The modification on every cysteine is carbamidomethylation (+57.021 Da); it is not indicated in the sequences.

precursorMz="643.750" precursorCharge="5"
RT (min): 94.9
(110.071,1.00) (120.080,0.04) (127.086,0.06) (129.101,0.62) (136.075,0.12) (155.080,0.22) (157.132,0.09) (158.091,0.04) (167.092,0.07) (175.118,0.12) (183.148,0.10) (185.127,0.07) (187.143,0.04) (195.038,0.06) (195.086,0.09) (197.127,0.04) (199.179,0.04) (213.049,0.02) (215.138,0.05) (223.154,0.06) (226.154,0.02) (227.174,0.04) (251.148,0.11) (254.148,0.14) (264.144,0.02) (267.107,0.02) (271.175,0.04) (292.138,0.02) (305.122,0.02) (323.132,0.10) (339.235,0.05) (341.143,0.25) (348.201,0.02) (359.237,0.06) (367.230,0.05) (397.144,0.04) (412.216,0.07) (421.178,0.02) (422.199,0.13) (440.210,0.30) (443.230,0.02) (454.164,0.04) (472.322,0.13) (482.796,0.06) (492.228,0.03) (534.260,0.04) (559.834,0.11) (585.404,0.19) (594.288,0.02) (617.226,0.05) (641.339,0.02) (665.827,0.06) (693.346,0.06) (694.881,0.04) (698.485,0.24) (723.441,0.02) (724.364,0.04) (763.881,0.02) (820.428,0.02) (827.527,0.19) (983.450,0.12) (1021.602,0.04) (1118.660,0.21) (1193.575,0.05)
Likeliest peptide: DN[-17.0265]KVPGVLYGHGSDPLHLTLPGHELLLALR
Posterior probability: 70%
Next best: other (confidence 30%)
Observed mass: 3213.714 Da
Fragment annotation:
Imm-H 110.07
int(PG-CO) 127.09
Imm-Y 136.08
int(PG) 155.08
int(LA-CO) 157.13
y1-NH3+ 158.09
int(GH-CO) 167.09
y1+ 175.12
int(LA) 185.13
int(LT-CO) 187.14
b2-H2O+ 195.04
int(GH) 195.09
int(VP) 197.13
int(LL-CO) 199.18
b2+ 213.05
int(LT) 215.14
int(LH-CO) 223.15
int(LL) 227.17
int(LH) 251.15
int(VPG) 254.15
int(HE) 267.11
y2-NH3+ 271.18
int(PGH) 292.14
b3-H2O+ 323.13
b3+ 341.14
int(PLH) 348.20
y3+ 359.24
int(PGVL) 367.23
int(HGSD) 397.14
a4+ 412.22
int(PGHE) 421.18
b4-H2O+ 422.20
b4+ 440.21
y4+ 472.32
y8++ 482.80
int(PGHEL) 534.26
y10++ 559.83
y5+ 585.40
b6+ 594.29
b7+ 693.35
y6+ 698.49
y13++ 723.44
y7+ 827.53
y9+ 1021.60
y10+ 1118.66

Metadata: Species sampled: Streptomyces coelicolor A3(2). Experimental condition: strain: A3(2); material: 70S ribosome fraction; genotype: wild type; treatment: untreated. Proteins were subjected to digestion with trypsin. The spectra come from Q Exactive, and fragmentation was by HCD.